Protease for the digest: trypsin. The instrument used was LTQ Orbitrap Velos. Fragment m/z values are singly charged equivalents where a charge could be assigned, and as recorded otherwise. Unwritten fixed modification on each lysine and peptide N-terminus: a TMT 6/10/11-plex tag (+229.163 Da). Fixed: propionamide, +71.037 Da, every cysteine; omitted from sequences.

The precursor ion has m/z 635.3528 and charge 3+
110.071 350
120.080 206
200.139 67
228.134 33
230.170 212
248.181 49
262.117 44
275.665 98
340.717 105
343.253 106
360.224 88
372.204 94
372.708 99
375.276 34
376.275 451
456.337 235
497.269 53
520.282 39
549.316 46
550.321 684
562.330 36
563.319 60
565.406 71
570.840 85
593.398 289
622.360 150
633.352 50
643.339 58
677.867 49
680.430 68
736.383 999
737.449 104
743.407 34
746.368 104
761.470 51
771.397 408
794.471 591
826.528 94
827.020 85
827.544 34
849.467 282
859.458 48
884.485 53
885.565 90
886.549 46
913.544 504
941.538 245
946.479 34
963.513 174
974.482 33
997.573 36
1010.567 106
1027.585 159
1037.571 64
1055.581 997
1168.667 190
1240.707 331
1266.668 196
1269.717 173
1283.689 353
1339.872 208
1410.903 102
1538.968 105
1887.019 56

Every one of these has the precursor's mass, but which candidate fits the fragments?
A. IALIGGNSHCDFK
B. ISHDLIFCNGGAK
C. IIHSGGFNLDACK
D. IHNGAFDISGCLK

C: IIHSGGFNLDACK.

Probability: 99%
Ions assigned: imm H 110.071, imm F 120.080, NL-CO internal 200.139, NL internal 228.134, whole tag 230.170, FN internal 262.117, y2 2+ 275.665, b4 2+ 340.717, b1 343.253, b5-H2O 2+ 360.224, y1 376.275, b2 456.337, y2 550.321, a3 565.406, b3 593.398, b11 2+ 677.867, b4 680.430, y4 736.383, b5 737.449, b6 794.471, y5 849.467, a7 913.544, b7 941.538, y6-NH3 946.479, y6 963.513, a8 1027.585, b8-H2O 1037.571, b8 1055.581, b9 1168.667, b10-NH3 1266.668, b10 1283.689